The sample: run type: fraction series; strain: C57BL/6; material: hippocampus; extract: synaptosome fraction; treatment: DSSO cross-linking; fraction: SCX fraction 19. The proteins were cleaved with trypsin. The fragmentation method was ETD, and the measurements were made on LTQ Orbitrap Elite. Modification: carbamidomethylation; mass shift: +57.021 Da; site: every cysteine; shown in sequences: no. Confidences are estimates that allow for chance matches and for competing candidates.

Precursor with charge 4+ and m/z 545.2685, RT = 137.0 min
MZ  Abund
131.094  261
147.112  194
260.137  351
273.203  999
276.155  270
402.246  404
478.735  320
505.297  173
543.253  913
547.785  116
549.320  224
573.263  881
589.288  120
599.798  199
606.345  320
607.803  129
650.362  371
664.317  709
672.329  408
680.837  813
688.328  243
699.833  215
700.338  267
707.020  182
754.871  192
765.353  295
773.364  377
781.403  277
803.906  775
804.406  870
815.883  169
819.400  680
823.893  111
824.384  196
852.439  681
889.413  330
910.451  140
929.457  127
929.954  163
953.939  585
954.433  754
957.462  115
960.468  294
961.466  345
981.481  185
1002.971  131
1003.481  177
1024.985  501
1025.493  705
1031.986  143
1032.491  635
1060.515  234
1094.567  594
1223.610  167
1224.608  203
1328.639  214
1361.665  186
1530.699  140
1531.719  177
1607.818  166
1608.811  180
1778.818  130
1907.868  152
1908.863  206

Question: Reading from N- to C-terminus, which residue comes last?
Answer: Lysine (K).

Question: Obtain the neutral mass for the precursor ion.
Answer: Taking the proton mass 1.00728 off the m/z and then multiplying by 4 gives 2177.045 Da.

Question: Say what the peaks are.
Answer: 131.094 [z1], 147.112 [y1], 260.137 [z2], 273.203 [c2], 276.155 [y2], 402.246 [c3], 478.735 [z8(2+)], 543.253 [z9(2+)], 547.785 [c9(2+)], 549.320 [c4], 573.263 [z5], 599.798 [z10(2+)], 650.362 [c5], 664.317 [z11(2+)], 672.329 [z6], 680.837 [c11(2+)], 688.328 [z17(3+)], 699.833 [z12(2+)], 700.338 [z12(2+) M+1], 765.353 [z13(2+)], 781.403 [c6], 803.906 [c13(2+)], 804.406 [c13(2+) M+1], 815.883 [z14(2+)], 819.400 [z7], 852.439 [c7], 889.413 [z15(2+)], 953.939 [z16(2+)], 954.433 [z16(2+) M+1], 957.462 [z8+1], 960.468 [c16(2+)], 981.481 [c8], 1024.985 [c17(2+)], 1025.493 [c17(2+) M+1], 1031.986 [z17(2+)], 1094.567 [c9], 1223.610 [c10], 1224.608 [c10 M+1], 1328.639 [z11+1], 1778.818 [z15+1], 1907.868 [z16+1], 1908.863 [z16+1 M+1]

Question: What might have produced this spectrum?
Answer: VREFTMAEIEHFVDPTEK
ID confidence: very strong, 99%